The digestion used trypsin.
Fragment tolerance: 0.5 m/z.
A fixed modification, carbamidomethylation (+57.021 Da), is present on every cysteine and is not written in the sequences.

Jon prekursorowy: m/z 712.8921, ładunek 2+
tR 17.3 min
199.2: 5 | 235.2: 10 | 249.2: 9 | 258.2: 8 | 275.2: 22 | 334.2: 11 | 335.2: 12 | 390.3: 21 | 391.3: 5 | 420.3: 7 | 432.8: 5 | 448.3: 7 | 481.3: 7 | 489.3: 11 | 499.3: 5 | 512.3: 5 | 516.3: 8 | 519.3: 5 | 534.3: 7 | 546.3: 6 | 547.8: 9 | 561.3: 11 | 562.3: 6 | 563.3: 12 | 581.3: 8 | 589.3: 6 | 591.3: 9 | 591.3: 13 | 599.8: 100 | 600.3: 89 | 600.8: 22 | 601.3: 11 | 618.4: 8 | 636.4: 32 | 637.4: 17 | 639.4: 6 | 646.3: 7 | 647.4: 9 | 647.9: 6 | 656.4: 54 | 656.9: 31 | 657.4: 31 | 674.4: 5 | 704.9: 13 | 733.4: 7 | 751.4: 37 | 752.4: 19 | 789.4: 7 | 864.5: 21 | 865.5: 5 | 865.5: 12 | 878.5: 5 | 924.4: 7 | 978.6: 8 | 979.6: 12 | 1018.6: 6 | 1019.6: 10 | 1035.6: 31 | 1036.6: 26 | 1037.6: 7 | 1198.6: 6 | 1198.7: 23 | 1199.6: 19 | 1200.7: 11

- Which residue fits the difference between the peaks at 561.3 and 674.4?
  The difference is 113.1, which corresponds to leucine or isoleucine (L/I), residue mass 113.1.

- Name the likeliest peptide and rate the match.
  LLYGNIDFVDKK
Match probability: 99%
Runners-up: nothing close

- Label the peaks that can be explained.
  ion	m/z
a2	199.2
y2-17	258.2
y2	275.2
y3 or b3	390.3
y7^2	432.8
y4	489.3
b5	561.3
y10^2	599.8
y5-18	618.4
y5	636.4
y5 isotope	637.4
a6	646.3
y11-18^2	647.4
y11^2 or b6-18	656.4
b6	674.4
y6-18	733.4
y6	751.4
y6 isotope	752.4
b7	789.4
y7	864.5
y7 isotope	865.5
y8	978.6
y9	1035.6
y9 isotope	1036.6
y10	1198.7
y10 isotope	1199.6

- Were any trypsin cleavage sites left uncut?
  No cut occurred after K11, so the count is 1.

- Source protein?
  Autophagy-related protein 39 (ATG39, Q06159), residues 189 to 200.

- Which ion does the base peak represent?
  The signal at m/z 599.8 is annotated y10^2: the last 10 residues (YGNIDFVDKK), charge 2+.